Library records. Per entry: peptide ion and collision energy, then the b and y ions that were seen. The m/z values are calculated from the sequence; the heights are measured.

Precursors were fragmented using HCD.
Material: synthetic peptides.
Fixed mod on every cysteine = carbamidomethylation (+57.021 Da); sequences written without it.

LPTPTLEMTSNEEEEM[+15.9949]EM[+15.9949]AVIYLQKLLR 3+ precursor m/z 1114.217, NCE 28
- {1046.672, 100.0} = y8
- {933.588, 84.7} = y7
- {1145.740, 43.5} = y9
- {175.119, 41.4} = y1
- {1216.778, 35.1} = y10
- {312.192, 31.1} = b3
- {770.525, 30.2} = y6
- {657.441, 29.9} = y5
- {211.144, 29.6} = b2
- {752.419, 21.9} = b7
- {529.382, 20.0} = y4
- {1071.539, 18.1} = b10
- {401.287, 17.9} = y3
- {1314.625, 16.1} = b12
- {288.203, 16.1} = y2
- {1572.710, 16.0} = b14
- {1443.667, 14.8} = b13
- {523.840, 13.5} = y8++
- {883.459, 12.6} = b8
- {623.376, 12.4} = b6
- {1515.229, 12.4} = y25++
- {1229.596, 12.3} = y20++
- {1185.582, 12.2} = b11
- {1078.534, 12.1} = y17++
- {573.374, 12.0} = y9++
- {984.507, 11.6} = b9
- {510.292, 11.1} = b5
- {467.298, 10.8} = y7++
- {1583.766, 7.9} = b27++
- {1701.752, 7.2} = b15
- {682.410, 6.7} = y11++
- {1565.753, 6.5} = y26++
- {949.492, 6.2} = y15++
- {1363.813, 6.2} = y11

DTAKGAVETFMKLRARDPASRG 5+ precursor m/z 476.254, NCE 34
- {535.960, 100.0} = y14+++
- {578.974, 77.1} = y15+++
- {487.262, 64.6} = y5
- {654.683, 48.1} = y18+++
- {502.277, 43.9} = y13+++
- {544.273, 36.3} = b6
- {453.254, 24.1} = y12+++
- {217.082, 15.8} = b2
- {643.341, 13.9} = b7
- {611.997, 13.4} = y16+++
- {635.676, 5.9} = y17+++
- {409.574, 5.3} = y11+++
- {473.235, 5.3} = b5
- {772.384, 5.0} = b8
- {613.857, 4.2} = y11++
- {697.381, 3.5} = y19+++
- {415.217, 3.0} = y8++
- {493.268, 2.8} = y9++
- {679.378, 2.5} = y12++
- {416.214, 2.4} = b4
- {516.945, 2.4} = b14+++
- {549.810, 2.3} = y10++
- {867.957, 1.9} = y15++
- {329.181, 1.9} = y9+++
- {319.172, 1.7} = y3
- {390.210, 1.7} = y4
- {366.876, 1.3} = y10+++

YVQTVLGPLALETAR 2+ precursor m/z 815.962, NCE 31
- {1040.610, 100.0} = y10
- {927.526, 90.5} = y9
- {870.504, 39.4} = y8
- {1240.726, 21.0} = y12
- {1139.678, 17.5} = y11
- {391.198, 13.3} = b3
- {263.139, 12.0} = b2
- {492.245, 11.5} = b4
- {1368.785, 5.6} = y13
- {589.330, 5.1} = y5
- {347.204, 5.0} = y3
- {660.367, 4.7} = y6
- {591.314, 3.6} = b5
- {175.119, 3.4} = y1
- {476.246, 3.0} = y4
- {435.756, 1.8} = y8++
- {246.156, 1.6} = y2
- {704.398, 1.1} = b6
- {773.452, 1.1} = y7
- {761.419, 0.8} = b7
- {520.809, 0.7} = y10++
- {1467.853, 0.2} = y14

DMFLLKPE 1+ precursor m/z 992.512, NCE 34
- {394.143, 100.0} = b3
- {507.227, 30.3} = b4
- {247.075, 29.9} = b2
- {245.113, 13.7} = y2
- {373.208, 13.2} = y3
- {620.311, 4.1} = b5
- {486.292, 1.5} = y4
- {845.459, 1.1} = b7
- {599.376, 0.6} = y5
- {746.445, 0.3} = y6
- {148.060, 0.2} = y1
- {748.406, 0.2} = b6